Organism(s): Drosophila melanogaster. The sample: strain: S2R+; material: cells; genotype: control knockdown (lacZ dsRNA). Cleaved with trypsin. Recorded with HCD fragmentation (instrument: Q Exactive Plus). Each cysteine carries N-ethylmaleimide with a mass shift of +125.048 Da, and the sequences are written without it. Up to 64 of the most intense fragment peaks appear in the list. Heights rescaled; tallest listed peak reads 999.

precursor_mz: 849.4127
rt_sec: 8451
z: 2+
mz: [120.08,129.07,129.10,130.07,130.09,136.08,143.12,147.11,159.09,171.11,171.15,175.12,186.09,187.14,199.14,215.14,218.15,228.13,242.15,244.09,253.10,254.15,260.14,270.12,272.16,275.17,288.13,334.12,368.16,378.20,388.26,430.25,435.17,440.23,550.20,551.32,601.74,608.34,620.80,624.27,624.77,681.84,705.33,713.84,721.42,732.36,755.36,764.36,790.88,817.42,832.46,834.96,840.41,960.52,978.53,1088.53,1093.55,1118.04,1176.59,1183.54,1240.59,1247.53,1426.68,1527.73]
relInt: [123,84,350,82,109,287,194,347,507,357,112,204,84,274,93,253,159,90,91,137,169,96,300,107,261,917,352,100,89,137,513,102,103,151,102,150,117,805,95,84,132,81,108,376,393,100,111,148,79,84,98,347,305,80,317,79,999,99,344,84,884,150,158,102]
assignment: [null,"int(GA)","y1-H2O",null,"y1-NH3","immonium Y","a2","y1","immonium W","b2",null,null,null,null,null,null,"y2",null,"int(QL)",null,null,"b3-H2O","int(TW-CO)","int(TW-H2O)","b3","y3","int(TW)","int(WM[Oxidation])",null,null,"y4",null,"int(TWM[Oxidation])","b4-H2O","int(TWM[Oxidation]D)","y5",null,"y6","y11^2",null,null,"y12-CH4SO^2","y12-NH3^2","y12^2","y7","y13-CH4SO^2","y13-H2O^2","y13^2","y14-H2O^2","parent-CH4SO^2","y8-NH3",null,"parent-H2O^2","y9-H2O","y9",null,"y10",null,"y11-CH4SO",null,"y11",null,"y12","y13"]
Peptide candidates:
  VATWM[Oxidation]DEQLGYIGAK (99%)
PTMs: oxidation on M5; Calculated mass: 1696.8131 Da; Error: -1.3 ppm; Explained intensity: 79%; Bonds covered: 12 of 14; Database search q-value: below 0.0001; Measured neutral mass: 1696.811 Da; Stretches of unproven order: V1-A2, E7-Q8